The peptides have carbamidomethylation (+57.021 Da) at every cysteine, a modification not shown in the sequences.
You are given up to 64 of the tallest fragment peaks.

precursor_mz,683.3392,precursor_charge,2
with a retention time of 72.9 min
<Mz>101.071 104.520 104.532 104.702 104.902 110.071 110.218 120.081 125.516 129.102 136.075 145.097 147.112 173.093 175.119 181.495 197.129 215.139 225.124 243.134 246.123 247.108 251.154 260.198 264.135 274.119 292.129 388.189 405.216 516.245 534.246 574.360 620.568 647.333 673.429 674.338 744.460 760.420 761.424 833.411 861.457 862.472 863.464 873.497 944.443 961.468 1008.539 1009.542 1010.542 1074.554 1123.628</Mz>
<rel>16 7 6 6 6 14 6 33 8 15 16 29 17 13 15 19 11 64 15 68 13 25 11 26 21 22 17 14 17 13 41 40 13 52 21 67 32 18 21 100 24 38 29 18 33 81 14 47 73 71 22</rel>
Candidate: QYLQWLCAQR
Match confidence: very strong
Chemical formula: C61H92N18O16S; Theoretical neutral mass: 1364.6659 Da; Error: -1.5 ppm; Bonds covered: 6 of 9; From protein: Domain K-type RNA binding proteins family protein (TGME49_235930, A0A125YQ54); Taxon: Toxoplasma gondii; Precursor neutral mass: 1364.664 Da; Order not fixed by the main ion series: Q1-Y2, C7-Q9
Labelled peaks: 101.071 a(1), 136.075 Y immonium, 175.119 y(1), 264.135 a(2), 274.119 b(2)-H2O, 292.129 b(2), 388.189 b(3)-NH3, 405.216 b(3), 516.245 b(4)-NH3, 534.246 y(4), 647.333 y(5), 674.338 precursor-H2O++, 833.411 y(6), 944.443 y(7)-NH3, 961.468 y(7), 1074.554 y(8)

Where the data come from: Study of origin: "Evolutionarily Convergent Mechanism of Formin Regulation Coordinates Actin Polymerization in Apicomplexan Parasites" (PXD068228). The sample originates from Toxoplasma gondii ME49. Protease for the digest: trypsin. Data acquired on Orbitrap Eclipse.